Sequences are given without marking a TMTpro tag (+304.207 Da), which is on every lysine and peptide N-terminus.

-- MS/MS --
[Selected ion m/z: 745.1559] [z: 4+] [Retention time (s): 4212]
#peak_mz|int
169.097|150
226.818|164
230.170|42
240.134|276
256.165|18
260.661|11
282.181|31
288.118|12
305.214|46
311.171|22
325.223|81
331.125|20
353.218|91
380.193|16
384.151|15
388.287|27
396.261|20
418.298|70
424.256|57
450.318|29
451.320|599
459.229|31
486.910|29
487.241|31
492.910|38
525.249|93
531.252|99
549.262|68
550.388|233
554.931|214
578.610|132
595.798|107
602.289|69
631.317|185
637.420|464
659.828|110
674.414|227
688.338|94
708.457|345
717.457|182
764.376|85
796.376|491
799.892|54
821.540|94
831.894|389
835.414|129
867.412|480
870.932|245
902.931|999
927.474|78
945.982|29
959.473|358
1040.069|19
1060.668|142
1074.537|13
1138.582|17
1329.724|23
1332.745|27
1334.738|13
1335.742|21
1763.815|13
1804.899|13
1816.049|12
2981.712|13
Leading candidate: GGGRPDM[+15.9949]AQAGGTDAAALPAALASVK
Confidence in the match: secure
Lower-ranked matches: -
Molecular formula: C114[13C]14H215N33[15N]4O41S; Theoretical neutral mass: 2976.5948 Da; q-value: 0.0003; Measured neutral mass: 2976.594 Da
Fragment ions: {"169.097": "int. PA", "240.134": "int. PAA", "256.165": "int. AAL", "282.181": "int. ALP", "288.118": "int. TDA", "305.214": "cleaved tag", "331.125": "int. GGTD", "353.218": "int. AALP", "424.256": "int. PAALA", "451.320": "y1", "487.241": "b7-H2O++", "550.388": "y2", "595.798": "b9++", "631.317": "b10++", "637.420": "y3", "659.828": "b11++", "688.338": "b12++", "708.457": "y4", "796.376": "b14++", "821.540": "y5", "831.894": "b15++", "867.412": "b16++", "902.931": "b17++", "959.473": "b18++", "1060.668": "y8"}

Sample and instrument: Digested with trypsin. Spectrometer: Orbitrap Fusion Lumos.